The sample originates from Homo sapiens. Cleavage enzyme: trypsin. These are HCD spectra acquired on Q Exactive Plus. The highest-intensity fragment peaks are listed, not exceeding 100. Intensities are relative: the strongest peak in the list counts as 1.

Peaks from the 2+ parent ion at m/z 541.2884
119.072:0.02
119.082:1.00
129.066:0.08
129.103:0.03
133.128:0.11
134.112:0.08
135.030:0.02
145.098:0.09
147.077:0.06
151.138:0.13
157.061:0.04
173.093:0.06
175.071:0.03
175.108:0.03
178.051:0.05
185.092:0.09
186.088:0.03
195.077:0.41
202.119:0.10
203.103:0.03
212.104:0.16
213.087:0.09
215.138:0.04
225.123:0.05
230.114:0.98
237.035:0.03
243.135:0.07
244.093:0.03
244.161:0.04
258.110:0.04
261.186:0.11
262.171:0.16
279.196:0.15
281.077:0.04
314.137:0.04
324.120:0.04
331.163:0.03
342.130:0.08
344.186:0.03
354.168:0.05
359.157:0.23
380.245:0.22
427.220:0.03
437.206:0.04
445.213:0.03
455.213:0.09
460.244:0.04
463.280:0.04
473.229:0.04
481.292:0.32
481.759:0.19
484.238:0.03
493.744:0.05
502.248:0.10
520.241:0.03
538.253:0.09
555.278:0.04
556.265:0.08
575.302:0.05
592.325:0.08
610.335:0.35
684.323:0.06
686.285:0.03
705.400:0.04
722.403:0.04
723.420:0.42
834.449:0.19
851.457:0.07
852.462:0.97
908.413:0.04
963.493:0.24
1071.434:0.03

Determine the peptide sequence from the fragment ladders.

The precursor appears at m/z 541.2884 with charge 2+; its neutral mass is 1080.562 Da.

y ladder (C-terminus first), start = water + proton (19.018):
y1 151.138: +132.120 = K(+4.03)
y2 279.196: +128.058 = Q
y3 380.245: +101.049 = T
y4 481.292: +101.047 = T
y5 610.335: +129.043 = E
y6 723.420: +113.085 = L/I
y7 852.462: +129.042 = E
Step from the final y ion to the whole peptide (MH+): 229.11 = a gap (could be Q + T, in either order)

b series (read from the N-terminus; start 1.007, a proton):
b2 230.114: +229.107 = a gap (could be Q + T, in either order)
b3 359.157: +129.043 = E

Together the steps give [229.107]ELETTQK[Label:2H(4)], with each open stretch written as its mass. L stands for leucine or isoleucine, which have the same mass.

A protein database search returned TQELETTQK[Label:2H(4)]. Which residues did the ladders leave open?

- TQ: calculated 229.106, observed 229.107
The peptide's calculated mass is 1080.560 Da.

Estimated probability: 0.99
Marked peaks: 151.138 -> y1 | 279.196 -> y2 | 380.245 -> y3 | 481.292 -> y4 | 610.335 -> y5 | 723.420 -> y6 | 852.462 -> y7 | 230.114 -> b2 | 359.157 -> b3 | 133.128 -> y1-18 | 134.112 -> y1-17 | 261.186 -> y2-18 | 262.171 -> y2-17 | 463.280 -> y4-18 | 592.325 -> y5-18 | 834.449 -> y7-18 | 963.493 -> y8-17 | 481.759 -> y8-18^2 | 212.104 -> b2-18 | 213.087 -> b2-17 | 342.130 -> b3-17 | 455.213 -> b4-17 | 684.323 -> b6-18 | 202.119 -> a2 | 331.163 -> a3 | 175.108 -> int TT-28 | 185.092 -> int TT-18 | 203.103 -> int TT | 215.138 -> int EL-28 | 225.123 -> int EL-18 | 243.135 -> int EL | 258.110 -> int QE